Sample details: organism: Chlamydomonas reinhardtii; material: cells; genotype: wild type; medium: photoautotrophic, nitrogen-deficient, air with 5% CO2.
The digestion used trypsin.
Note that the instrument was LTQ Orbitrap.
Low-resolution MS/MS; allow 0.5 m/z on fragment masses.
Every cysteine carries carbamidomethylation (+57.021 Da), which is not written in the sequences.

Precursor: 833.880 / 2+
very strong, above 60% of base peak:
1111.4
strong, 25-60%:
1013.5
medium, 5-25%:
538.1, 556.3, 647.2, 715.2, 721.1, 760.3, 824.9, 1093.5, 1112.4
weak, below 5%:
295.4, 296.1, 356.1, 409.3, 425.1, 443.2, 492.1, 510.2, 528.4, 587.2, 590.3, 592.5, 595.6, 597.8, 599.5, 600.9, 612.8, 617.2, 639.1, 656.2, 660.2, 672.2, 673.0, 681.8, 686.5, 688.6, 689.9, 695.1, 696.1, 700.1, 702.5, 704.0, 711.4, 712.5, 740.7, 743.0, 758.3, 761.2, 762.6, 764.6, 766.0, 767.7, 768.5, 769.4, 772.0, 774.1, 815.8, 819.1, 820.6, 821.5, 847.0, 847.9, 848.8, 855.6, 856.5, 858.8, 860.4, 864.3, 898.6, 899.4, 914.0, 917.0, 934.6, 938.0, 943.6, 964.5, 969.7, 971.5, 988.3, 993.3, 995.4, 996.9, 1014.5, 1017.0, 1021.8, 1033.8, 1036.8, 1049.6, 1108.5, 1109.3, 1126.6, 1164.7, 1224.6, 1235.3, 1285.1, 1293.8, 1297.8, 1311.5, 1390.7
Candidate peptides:
* LLESIPDALRS(ph)DEE, near certain, 99%
Molecular formula: C67H112N17O30P | Calculated monoisotopic mass: 1665.7499 Da | Bond coverage: 6 of 13 | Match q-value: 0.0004 | Order not fixed by the main ion series: P6-D7, A8-L9, R10-E14
Identified fragments: 356.1 (b_3) | 528.4 (a_5) | 538.1 (b_5-H2O) | 556.3 (b_5) | 617.2 (y_5-H3PO4) | 656.2 (y_11(2+)) | 711.4 (b_13-H3PO4(2+)) | 715.2 (y_5) | 721.1 (y_12(2+)) | 824.9 (precursor-H2O(2+)) | 899.4 (y_7) | 934.6 (b_9-H2O) | 1013.5 (y_9-H3PO4) | 1093.5 (y_9-H2O) | 1111.4 (y_9) | 1112.4 (y_9 M+1) | 1126.6 (y_10-H3PO4) | 1224.6 (y_10) | 1311.5 (y_11)